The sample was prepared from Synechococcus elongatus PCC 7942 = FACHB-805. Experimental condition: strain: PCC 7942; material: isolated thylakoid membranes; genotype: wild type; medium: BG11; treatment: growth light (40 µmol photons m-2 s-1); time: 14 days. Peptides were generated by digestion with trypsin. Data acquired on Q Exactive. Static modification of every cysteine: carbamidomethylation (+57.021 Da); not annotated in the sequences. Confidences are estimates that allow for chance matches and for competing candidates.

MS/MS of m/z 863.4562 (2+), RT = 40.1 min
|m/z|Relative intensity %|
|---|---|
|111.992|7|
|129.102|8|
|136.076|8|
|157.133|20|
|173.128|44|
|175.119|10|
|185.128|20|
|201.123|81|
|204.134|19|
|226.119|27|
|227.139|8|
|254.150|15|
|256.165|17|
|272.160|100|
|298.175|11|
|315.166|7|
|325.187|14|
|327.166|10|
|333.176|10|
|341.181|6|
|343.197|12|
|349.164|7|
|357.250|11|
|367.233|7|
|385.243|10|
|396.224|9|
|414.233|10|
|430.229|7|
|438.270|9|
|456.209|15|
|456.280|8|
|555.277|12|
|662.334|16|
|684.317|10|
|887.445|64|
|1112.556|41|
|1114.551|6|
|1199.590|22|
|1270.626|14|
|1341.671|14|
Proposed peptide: SLAIAASPQPQTEVEGK [confident]
PTMs: none
Chemical formula: C74H124N20O27
Monoisotopic mass: 1724.8945 Da
Precursor mass error: +2.0 ppm
Matched intensity: 88%
Taxon: Synechococcus elongatus
Observed mass: 1724.898 Da
Peak labels:
y1-H2O	129.102
internal-LA-CO	157.133
a2	173.128
internal-LA	185.128
b2	201.123
y2	204.134
internal-PQ	226.119
b3-H2O	254.150
internal-AIA	256.165
b3	272.160
y3-H2O	315.166
internal-PQT	327.166
y3	333.176
internal-IAAS	343.197
a4	357.250
b4-H2O	367.233
b4	385.243
y4-H2O	414.233
b5-H2O	438.270
internal-PQTE	456.209
b5	456.280
internal-PQTEV	555.277
y6	662.334
internal-PQTEVE	684.317
y8	887.445
y10	1112.556
y11	1199.590
y12	1270.626
y13	1341.671